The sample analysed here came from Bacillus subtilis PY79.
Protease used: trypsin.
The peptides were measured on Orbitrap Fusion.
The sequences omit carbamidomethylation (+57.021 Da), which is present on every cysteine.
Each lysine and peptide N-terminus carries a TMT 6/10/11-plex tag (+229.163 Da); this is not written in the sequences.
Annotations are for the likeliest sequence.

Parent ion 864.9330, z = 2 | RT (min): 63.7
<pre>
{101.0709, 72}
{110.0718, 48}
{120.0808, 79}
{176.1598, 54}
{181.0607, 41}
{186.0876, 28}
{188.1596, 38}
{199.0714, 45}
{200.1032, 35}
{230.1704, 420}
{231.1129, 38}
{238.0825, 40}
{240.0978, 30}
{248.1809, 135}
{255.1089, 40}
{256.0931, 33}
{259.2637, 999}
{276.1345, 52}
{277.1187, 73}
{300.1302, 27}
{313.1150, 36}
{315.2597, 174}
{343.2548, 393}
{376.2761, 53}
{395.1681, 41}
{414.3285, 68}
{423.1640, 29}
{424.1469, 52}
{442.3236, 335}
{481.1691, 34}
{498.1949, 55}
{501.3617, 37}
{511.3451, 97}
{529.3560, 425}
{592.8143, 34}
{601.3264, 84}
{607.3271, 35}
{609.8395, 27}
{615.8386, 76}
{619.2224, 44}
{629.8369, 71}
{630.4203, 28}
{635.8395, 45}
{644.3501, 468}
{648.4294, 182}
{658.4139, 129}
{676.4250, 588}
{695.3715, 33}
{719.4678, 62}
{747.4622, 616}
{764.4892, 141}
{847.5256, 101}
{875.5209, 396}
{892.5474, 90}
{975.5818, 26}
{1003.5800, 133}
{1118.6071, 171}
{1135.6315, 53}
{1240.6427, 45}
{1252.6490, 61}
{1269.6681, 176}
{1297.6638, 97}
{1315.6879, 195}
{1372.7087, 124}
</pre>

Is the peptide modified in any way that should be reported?
Yes, modified as follows: oxidation on M9.

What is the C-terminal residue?
F, phenylalanine.

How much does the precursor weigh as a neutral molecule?
1727.851 Da, obtained as 2 × (m/z − 1.00728).

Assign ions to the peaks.
b1 +L (343.2548), b2 +V (442.3236), b3 +S (529.3560), b4 +F (676.4250), b5 +A (747.4622), b6 +Q (875.5209), b7 +Q (1003.5800), y2-H2O (276.1345), y2-NH3 (277.1187), b3-H2O (511.3451), b4-H2O (658.4139), a1 (315.2597), a2 (414.3285), a3 (501.3617), a4 (648.4294), a5 (719.4678), a6 (847.5256), a7 (975.5818), internal GQ (186.0876), internal AQ (200.1032), internal GGGQ (300.1302), immonium Q (101.0709), immonium F (120.0808), cleaved tag (230.1704)

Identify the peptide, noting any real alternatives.
* LVSFAQQNM[+15.9949]GGGQF [99%]

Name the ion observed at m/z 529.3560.
It is b3 at m/z 529.3560: the first 3 residues (LVS), charge 1+.

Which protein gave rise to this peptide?
Small, acid-soluble spore protein A (sspA, P04831), residues 56 to 69.

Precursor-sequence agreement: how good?
Calculation gives m/z 864.9325, hence an error of +0.6 ppm.